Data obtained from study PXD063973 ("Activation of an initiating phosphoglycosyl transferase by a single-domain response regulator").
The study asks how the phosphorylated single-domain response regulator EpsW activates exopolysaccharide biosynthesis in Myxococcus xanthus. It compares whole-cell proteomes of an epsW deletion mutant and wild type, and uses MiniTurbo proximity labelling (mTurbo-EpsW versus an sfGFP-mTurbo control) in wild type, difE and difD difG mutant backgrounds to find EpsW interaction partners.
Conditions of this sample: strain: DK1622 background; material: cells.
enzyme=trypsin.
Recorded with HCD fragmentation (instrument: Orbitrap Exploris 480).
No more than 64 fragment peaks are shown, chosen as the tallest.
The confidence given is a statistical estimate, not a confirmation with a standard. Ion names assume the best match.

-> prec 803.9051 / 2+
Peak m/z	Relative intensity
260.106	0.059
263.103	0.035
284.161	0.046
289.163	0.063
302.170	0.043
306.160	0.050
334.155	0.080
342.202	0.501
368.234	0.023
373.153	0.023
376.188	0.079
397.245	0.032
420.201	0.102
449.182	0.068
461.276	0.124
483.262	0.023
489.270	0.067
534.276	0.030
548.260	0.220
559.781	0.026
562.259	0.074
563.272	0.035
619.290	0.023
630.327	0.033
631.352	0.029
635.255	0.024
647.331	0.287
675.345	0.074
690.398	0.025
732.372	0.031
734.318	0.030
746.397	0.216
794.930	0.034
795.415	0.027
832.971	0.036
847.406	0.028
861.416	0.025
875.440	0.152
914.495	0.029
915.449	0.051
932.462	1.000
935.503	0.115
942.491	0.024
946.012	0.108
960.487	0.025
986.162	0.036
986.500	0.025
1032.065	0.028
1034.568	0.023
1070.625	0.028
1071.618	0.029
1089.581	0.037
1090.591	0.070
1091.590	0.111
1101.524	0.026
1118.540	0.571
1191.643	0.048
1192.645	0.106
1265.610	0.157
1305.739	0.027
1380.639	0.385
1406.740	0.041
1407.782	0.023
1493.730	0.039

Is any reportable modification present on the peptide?
Modifications to report: none.

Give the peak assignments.
y2+ +NR = 289.16 | y3+ +M = 420.20 | y4+ +Q = 548.26 | y5+ +V = 647.33 | y6+ +V = 746.40 | y7+ +E = 875.44 | y8+ +G = 932.46 | y9+ +W = 1118.54 | y9++ = 559.78 | y10+ +F = 1265.61 | y11+ +D = 1380.64 | y12+ +L = 1493.73 | b3+ +ILD = 342.20 | b4+ +F = 489.27 | b5+ +W = 675.35 | b6+ +G = 732.37 | b7+ +E = 861.42 | b8+ +V = 960.49 | y9-NH3+ = 1101.52 | a4+ = 461.28 | int. QM = 260.11 | int. DF = 263.10 | int. FW-CO = 306.16 | int. FW = 334.16 | int. WGE = 373.15 | int. LDF = 376.19 | int. DFW = 449.18

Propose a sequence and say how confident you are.
ILDFWGEVVQMNR, probability 0.99

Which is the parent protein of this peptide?
Patatin-like phospholipase family protein (MXAN_4295, Q1D4F3), residues 74 to 86.

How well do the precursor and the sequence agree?
With a calculated m/z of 803.9060, the error comes to -1.1 ppm.